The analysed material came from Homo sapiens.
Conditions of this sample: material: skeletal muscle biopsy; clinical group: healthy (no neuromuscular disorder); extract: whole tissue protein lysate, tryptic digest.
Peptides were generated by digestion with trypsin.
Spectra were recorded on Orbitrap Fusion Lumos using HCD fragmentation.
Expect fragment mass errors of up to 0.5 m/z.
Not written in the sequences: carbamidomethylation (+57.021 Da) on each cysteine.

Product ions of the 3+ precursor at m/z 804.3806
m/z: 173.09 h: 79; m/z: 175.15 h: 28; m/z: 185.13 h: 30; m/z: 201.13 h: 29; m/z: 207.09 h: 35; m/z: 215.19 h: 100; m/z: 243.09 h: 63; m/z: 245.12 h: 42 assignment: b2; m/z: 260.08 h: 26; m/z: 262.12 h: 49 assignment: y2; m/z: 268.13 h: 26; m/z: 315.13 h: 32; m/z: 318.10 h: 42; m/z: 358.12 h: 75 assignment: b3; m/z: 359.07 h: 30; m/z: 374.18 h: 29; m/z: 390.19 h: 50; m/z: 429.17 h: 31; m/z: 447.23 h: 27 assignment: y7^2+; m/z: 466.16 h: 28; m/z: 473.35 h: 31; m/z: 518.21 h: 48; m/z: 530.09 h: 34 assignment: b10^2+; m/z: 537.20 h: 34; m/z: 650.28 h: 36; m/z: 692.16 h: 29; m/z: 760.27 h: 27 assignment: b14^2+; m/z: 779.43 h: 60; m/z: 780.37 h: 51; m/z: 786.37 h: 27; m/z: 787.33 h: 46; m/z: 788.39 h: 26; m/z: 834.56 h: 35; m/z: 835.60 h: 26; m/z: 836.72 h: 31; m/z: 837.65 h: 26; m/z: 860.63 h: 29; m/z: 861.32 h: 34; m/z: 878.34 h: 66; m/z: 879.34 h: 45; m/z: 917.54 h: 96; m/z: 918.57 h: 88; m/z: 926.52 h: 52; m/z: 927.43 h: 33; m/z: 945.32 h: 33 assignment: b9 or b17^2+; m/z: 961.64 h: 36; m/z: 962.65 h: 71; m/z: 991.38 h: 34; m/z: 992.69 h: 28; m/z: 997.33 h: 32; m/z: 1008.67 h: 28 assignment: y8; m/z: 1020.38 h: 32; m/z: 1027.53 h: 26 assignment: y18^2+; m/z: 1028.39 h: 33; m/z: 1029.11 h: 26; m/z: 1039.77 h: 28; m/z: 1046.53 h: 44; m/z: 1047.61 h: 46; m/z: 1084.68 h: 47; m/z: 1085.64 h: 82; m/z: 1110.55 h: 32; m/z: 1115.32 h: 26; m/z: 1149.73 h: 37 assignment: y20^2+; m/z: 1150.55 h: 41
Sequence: IMLQATGETITEDDIEELM[Oxidation]KD
Est. probability: 75%
Other candidates: something else - 25%
Neutral mass: 2410.120 Da